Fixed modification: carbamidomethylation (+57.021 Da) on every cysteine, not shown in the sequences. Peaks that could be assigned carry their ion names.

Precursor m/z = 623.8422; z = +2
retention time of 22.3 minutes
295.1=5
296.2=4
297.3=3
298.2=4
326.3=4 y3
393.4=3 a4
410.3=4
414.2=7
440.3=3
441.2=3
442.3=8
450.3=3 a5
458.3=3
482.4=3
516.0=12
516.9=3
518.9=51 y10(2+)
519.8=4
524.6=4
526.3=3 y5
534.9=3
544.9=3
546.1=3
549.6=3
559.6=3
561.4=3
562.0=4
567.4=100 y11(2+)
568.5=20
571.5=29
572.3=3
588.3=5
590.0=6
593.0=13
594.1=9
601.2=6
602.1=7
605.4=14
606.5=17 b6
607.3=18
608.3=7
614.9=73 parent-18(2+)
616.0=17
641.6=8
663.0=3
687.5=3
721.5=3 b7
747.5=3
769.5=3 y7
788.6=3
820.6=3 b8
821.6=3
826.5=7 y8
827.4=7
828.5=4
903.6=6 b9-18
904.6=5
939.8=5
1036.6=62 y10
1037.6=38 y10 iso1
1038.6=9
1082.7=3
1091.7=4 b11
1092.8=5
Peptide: LPPIGQDVTVAH - secure
PTMs: none
Formula: C56H91N15O17
Theoretical neutral mass: 1245.6717 Da
Matched intensity: 55%
Bond coverage: 9 of 11
Protein: F-box_domain/F-box-like/Kelch_motif /Galactose_oxidase_-_central_domain_containing_protein_-_putative (LINF_240015400, A0A6L0XEF5)
Precursor neutral mass: 1245.670 Da
Termini: one end was not made by the enzyme

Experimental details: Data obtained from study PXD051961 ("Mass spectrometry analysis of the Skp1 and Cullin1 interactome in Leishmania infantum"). Species sampled: Leishmania infantum. Sample conditions: material: promastigote cells; genotype: 3xmyc-mCherry::SKP1 tagged; treatment: anti-myc pull-down, bait SKP1; extract: anti-myc immunoprecipitate, on-bead tryptic digest. The digestion used trypsin. Setup: LTQ Orbitrap Velos, CID. Fragment tolerance: 0.5 m/z.